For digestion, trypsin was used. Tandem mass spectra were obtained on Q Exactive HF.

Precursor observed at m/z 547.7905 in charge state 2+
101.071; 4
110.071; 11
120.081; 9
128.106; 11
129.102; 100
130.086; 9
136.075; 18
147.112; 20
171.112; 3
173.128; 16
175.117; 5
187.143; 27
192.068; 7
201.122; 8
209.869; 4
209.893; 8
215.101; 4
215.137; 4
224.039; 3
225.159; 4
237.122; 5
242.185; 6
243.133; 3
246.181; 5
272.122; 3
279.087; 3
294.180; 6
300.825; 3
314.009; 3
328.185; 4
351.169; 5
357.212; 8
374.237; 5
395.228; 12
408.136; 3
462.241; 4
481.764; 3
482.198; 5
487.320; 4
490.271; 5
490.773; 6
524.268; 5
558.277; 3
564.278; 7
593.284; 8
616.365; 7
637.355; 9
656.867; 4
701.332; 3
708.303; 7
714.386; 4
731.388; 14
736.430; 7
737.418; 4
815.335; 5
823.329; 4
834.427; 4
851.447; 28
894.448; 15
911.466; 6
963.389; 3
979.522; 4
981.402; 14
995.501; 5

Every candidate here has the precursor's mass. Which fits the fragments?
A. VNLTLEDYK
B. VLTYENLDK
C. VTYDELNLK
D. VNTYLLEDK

Answer: C

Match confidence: firm
Marked peaks:
- y1-H2O, 129.102
- y1, 147.112
- immonium Y, 136.075
- a2, 173.128
- y7, 894.448
- y6, 731.388
- y1-NH3, 130.086
- y3-NH3, 357.212
- b2, 201.122
- y5, 616.365
- y3, 374.237
- y8, 995.501
- y4, 487.320
- internal YDE, 408.136
Probably mixed in: LKDVLETFK/2 at m/z 546.82, with b2 242.185, y2 294.180, y3 395.228, y4 524.268, y5 637.355, y7 851.447